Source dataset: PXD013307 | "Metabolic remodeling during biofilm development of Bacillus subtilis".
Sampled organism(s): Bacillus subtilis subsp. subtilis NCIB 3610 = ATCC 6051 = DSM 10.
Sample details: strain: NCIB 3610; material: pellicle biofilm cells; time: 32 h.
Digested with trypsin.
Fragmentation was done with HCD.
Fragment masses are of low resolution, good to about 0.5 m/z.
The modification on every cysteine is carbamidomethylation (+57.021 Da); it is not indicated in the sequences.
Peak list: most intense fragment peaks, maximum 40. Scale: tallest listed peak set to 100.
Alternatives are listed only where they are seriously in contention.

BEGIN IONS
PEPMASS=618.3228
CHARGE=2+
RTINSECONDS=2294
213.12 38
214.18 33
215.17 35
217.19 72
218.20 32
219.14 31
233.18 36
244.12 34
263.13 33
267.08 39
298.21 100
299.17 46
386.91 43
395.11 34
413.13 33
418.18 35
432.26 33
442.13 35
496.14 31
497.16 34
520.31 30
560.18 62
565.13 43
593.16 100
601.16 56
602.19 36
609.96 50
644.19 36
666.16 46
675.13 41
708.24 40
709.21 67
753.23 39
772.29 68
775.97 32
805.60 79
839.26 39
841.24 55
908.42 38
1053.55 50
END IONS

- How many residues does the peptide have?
  Its length is 11 residues.

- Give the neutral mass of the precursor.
  1234.631 Da, which is the difference m/z − 1.00728 multiplied by 2.

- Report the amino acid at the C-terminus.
  It is lysine (K).

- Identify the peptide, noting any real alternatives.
  * AILVMPDTM[Oxidation]TK [98%]

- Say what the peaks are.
    395.11 y3
  496.14 y4
  708.24 y6
  839.26 y7
  298.21 b3
  841.24 b8

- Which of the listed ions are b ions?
  b3 and b8.

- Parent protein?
  Probable cysteine synthase (ytkP, O34476), residues 91 to 101.